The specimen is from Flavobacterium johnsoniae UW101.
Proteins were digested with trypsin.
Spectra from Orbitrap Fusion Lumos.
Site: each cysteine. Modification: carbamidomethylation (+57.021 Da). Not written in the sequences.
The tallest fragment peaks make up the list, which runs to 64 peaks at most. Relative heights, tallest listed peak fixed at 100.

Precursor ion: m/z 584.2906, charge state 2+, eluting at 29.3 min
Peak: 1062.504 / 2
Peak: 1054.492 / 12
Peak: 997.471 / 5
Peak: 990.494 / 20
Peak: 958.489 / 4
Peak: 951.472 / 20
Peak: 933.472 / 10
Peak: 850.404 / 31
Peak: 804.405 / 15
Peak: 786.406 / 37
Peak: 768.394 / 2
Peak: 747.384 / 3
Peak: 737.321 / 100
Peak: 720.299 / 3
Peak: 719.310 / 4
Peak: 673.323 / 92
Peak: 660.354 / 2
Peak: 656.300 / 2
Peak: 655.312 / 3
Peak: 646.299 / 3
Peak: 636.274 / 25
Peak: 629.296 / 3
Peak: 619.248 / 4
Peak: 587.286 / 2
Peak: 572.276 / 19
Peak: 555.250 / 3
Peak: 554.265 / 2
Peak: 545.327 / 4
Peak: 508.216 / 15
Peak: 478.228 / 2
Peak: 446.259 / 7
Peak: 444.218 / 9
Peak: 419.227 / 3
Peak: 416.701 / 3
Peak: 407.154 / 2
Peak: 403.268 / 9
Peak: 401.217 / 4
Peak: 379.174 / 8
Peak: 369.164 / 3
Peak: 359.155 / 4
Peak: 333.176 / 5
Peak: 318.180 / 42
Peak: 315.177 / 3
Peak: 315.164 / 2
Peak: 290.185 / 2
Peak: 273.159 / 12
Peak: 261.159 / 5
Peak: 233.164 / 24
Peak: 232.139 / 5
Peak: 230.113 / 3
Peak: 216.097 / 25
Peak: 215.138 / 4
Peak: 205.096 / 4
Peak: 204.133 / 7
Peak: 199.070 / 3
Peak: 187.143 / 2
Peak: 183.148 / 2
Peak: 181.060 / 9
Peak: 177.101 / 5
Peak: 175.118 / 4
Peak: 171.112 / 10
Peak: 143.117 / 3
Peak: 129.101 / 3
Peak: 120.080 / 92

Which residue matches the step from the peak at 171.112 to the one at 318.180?
The match is phenylalanine (F): gap 147.068, residue mass 147.068.

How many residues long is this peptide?
A total of 10 residues.

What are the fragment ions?
y1 +R at 175.118 | y2 +G at 232.139 | y3 +M(ox) at 379.174 | y4 +E at 508.216 | y5 +Q at 636.274 | y6 +T at 737.321 | y6 2+ at 369.164 | y7 +I at 850.404 | y8 +F at 997.471 | y9 +G at 1054.492 | b2 +LG at 171.112 | b3 +F at 318.180 | y3-CH4SO at 315.177 | y4-CH4SO at 444.218 | y5-CH4SO at 572.276 | y5-NH3 at 619.248 | y6-CH4SO at 673.323 | y6-H2O at 719.310 | y6-NH3 at 720.299 | y7-CH4SO at 786.406 | y7-H2O 2+ at 416.701 | y8-CH4SO at 933.472 | y9-CH4SO at 990.494 | a2 at 143.117 | a3 at 290.185 | internal GF-CO at 177.101 | internal IT-CO at 187.143 | internal GF at 205.096 | internal IT at 215.138 | internal TQ at 230.113 | internal FI-CO at 233.164 | internal FI at 261.159 | internal TQE at 359.155 | internal GFIT at 419.227 | imm. F at 120.080

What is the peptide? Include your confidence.
LGFITQEM(ox)GR
How sure: near certain, 99%
Further peaks fit a co-eluting peptide: SQFGSDVLEGK (2+, m/z 583.78): y2 at 204.133 | b2 at 216.097 | y3 at 333.176 | y4 at 446.259 | y5 at 545.327 | y6 at 660.354 | y7 at 747.384 | y8 at 804.405 | y9 at 951.472